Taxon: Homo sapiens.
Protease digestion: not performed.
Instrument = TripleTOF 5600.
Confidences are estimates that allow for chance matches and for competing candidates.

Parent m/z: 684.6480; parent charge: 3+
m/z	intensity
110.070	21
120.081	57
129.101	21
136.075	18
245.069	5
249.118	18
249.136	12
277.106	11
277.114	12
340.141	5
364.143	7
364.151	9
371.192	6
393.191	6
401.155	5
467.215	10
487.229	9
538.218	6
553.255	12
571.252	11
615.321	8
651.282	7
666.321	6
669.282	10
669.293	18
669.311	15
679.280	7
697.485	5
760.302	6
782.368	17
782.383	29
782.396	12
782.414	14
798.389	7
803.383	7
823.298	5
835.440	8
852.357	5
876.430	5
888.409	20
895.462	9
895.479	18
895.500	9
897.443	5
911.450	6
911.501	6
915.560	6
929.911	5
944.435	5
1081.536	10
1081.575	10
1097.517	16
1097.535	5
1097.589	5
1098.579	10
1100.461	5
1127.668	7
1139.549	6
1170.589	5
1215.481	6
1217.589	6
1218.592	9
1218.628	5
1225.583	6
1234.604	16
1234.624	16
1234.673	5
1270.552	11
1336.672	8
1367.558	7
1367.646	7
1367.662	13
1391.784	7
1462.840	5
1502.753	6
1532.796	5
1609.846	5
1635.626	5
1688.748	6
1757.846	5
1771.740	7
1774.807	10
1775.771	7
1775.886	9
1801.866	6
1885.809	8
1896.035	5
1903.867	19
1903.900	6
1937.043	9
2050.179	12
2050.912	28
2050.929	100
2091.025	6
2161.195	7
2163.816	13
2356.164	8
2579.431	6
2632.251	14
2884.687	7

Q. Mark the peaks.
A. Imm-F 120.081, y6 782.383, Imm-H 110.070, y13²⁺ 888.409, y7 895.479, a2 249.118, y5 669.311, b2 277.114, b9 1270.552, y8 1081.536, b3 364.151, y9 1218.592, y13 1775.771, y5-H2O 651.282, b5-H2O 679.280, y11 1502.753, y3 393.191, y12 1688.748, y13-H2O 1757.846, y14-NH3²⁺ 944.435

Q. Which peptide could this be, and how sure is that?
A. FESWM(+15.99)HHWLLFEMSR, probability 0.90

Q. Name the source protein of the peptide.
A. HLA class II histocompatibility antigen gamma chain (CD74, P04233), residues 181 to 195.

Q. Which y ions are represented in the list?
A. y3, y5, y6, y7, y8, y9, y11, y12 and y13.

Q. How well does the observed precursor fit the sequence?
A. Theoretical m/z 684.6467; mass error +1.9 ppm.